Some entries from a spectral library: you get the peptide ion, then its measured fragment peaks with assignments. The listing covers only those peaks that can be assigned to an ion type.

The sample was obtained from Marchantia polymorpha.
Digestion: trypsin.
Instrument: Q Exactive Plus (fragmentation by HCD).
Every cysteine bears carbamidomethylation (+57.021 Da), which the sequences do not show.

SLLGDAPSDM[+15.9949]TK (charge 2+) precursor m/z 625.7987
173.128:999 <a(2)>
201.123:999 <b(2)>
937.391:715 <y(9)>
694.306:667 <y(6)>
920.370:381 <y(9)-NH3>
765.345:301 <y(7)>
873.394:273 <y(9)-CH4SO>
1050.471:232 <y(10)>
129.102:216 <y(1)-H2O>
286.139:213 <int LGD>
880.367:200 <y(8)>
248.160:185 <y(2)>
147.113:180 <y(1)>
630.309:158 <y(6)-CH4SO>
ID confidence: very high

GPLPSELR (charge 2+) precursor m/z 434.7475
601.329:999 <y(5)>
155.081:846 <b(2)>
127.086:393 <a(2)>
301.168:185 <y(5)++>
714.410:135 <y(6)>
288.202:117 <y(2)>
504.275:106 <y(4)>
175.119:96 <y(1)>
268.165:77 <b(3)>
240.170:75 <a(3)>
584.303:37 <y(5)-NH3>
583.320:26 <y(5)-H2O>
183.149:25 <int PL-CO>
211.144:24 <int PL>
417.245:23 <y(3)>
314.135:20 <int PSE>
102.055:18 <imm. E>
250.154:17 <b(3)-H2O>
158.093:15 <y(1)-NH3>
ID confidence: very high

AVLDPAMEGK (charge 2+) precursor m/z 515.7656
143.118:999 <a(2)>
632.306:909 <y(6)>
171.113:602 <b(2)>
147.113:441 <y(1)>
129.102:385 <y(1)-H2O>
860.417:368 <y(8)>
316.657:218 <y(6)++>
747.332:217 <y(7)>
185.164:193 <int VL-CO>
130.086:133 <y(1)-NH3>
464.215:124 <y(4)>
153.102:119 <b(2)-H2O>
429.178:98 <int PAME>
229.118:96 <int LD>
213.159:88 <int VL>
201.123:88 <int LD-CO>
333.175:87 <y(3)>
204.134:73 <y(2)>
ID confidence: very high